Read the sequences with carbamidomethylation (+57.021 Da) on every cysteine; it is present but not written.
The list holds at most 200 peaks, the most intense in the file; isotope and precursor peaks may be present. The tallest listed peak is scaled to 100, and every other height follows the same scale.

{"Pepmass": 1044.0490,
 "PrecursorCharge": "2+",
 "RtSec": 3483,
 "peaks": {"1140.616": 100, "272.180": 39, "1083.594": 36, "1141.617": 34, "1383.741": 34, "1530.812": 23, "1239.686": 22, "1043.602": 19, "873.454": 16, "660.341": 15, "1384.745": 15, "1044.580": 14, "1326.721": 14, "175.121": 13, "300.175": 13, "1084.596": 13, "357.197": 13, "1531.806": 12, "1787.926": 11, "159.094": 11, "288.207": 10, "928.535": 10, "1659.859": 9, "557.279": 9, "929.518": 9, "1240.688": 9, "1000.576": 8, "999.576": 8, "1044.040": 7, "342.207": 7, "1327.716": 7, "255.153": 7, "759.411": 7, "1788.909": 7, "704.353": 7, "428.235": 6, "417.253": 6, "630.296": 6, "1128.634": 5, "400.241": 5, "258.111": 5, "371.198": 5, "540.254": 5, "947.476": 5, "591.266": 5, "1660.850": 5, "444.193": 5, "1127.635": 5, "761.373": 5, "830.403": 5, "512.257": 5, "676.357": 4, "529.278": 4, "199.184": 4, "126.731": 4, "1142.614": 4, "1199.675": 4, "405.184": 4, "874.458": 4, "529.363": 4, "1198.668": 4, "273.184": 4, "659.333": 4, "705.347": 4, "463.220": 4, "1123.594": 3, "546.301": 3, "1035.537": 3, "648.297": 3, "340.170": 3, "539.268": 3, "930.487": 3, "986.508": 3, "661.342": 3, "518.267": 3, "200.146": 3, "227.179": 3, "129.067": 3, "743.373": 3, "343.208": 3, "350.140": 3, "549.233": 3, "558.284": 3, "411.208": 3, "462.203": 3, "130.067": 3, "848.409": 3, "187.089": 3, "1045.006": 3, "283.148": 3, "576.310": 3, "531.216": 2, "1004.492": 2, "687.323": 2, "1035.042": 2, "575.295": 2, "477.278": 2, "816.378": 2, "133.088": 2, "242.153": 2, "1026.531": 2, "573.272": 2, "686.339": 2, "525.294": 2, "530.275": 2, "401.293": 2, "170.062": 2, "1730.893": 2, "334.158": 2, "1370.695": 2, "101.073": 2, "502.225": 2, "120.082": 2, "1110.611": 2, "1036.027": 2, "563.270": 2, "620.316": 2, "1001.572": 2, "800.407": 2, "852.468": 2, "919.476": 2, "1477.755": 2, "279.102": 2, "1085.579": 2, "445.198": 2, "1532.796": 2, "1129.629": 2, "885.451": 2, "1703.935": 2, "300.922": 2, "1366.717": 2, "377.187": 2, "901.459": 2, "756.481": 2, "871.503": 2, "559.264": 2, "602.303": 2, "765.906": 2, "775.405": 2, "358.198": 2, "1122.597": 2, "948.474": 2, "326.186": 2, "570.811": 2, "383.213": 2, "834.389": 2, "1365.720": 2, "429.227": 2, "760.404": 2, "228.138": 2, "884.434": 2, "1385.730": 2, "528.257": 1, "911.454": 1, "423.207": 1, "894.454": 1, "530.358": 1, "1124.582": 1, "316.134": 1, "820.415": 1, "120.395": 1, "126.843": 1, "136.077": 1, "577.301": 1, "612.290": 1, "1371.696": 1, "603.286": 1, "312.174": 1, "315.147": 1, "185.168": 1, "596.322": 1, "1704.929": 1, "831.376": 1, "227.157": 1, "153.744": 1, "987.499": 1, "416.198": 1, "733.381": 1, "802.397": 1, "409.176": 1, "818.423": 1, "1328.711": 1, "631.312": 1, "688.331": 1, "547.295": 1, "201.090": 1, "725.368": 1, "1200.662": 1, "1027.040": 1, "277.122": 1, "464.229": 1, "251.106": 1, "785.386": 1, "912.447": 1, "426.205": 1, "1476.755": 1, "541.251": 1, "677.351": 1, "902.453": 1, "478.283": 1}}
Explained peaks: 101.073 int(GA-CO), 120.082 imm F, 129.067 int(GA), 159.094 imm W, 175.121 y(1), 201.090 int(AE), 228.138 int(IN), 242.153 int(IGA), 258.111 int(GAE), 272.180 a(2), 273.184 a(2) 13C, 277.122 int(EF), 288.207 y(2), 300.175 b(2), 357.197 b(3), 358.198 b(3) 13C, 371.198 int(IGAE), 400.241 a(4), 405.184 int(GAEF), 417.253 y(3), 428.235 b(4), 539.268 b(5)-H2O, 546.301 y(4), 557.279 b(5), 558.284 b(5) 13C, 570.811 y(10)²⁺, 660.341 y(5), 661.342 y(5) 13C, 676.357 a(6), 686.339 b(6)-H2O, 704.353 b(6), 733.381 a(7), 759.411 y(6), 761.373 b(7), 765.906 y(14)²⁺, 820.415 a(8), 848.409 b(8), 873.454 y(7), 874.458 y(7) 13C, 885.451 y(17)-H2O²⁺, 894.454 y(17)²⁺, 919.476 a(9), 947.476 b(9), 948.474 b(9) 13C, 1004.492 b(10), 1035.042 precursor-H2O²⁺, 1035.537 precursor-NH3²⁺, 1044.040 precursor²⁺, 1083.594 y(9), 1084.596 y(9) 13C, 1122.597 y(10)-H2O, 1123.594 y(10)-NH3, 1140.616 y(10), 1141.617 y(10) 13C, 1142.614 y(10) 13C2, 1239.686 y(11), 1240.688 y(11) 13C, 1326.721 y(12), 1327.716 y(12) 13C, 1328.711 y(12) 13C2, 1365.720 y(13)-H2O, 1366.717 y(13)-NH3, 1383.741 y(13), 1384.745 y(13) 13C, 1530.812 y(14), 1531.806 y(14) 13C, 1659.859 y(15), 1660.850 y(15) 13C, 1730.893 y(16), 1787.926 y(17)
Candidate: WIGAEFGSVGPINVNEEIR - 99%
Modified residues: none
Molecular formula: C94H143N25O29
Theoretical neutral mass: 2086.0484 Da
Cleavages seen: 16 of 18
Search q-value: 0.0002
Protein: Proline--tRNA ligase (proS, A0A7Z8G4K5)
Species: Carnobacterium divergens
Neutral mass: 2086.083 Da
Residues the ladder does not order: W1-I2, P11-I12

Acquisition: The sample: material: bacterial cells; medium: meat simulation medium; time: exponential growth phase. Protease for the digest: trypsin. Instrument: Q Exactive HF-X (fragmentation by HCD).